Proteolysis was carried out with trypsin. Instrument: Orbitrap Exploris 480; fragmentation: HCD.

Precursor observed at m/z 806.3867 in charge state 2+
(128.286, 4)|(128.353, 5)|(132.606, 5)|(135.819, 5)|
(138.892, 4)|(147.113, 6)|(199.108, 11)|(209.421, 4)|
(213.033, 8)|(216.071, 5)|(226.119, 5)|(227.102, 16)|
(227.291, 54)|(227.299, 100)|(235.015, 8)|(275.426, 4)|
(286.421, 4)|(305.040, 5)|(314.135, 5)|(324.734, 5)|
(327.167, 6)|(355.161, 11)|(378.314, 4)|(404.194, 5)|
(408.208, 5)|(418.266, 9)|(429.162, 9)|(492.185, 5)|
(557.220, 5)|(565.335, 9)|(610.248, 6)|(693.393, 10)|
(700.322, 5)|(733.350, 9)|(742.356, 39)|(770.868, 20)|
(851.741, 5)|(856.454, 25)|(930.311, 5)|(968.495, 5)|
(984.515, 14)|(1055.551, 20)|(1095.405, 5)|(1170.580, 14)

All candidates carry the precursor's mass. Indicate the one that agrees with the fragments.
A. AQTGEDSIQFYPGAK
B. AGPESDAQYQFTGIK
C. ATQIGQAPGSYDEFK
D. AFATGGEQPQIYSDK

B, AGPESDAQYQFTGIK. Series b and y, matched ions: 2 for A, 13 for B, 2 for C and 2 for D.

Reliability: very high
Interpreted peaks: 147.113 y1 | 226.119 b3 | 314.135 internal PES | 327.167 a4 | 355.161 b4 | 418.266 y4 | 429.162 internal PESD | 557.220 b6 | 565.335 y5 | 610.248 b7-H2O | 693.393 y6 | 733.350 y13-H2O²⁺ | 742.356 y13²⁺ | 770.868 y14²⁺ | 856.454 y7 | 984.515 y8 | 1055.551 y9 | 1170.580 y10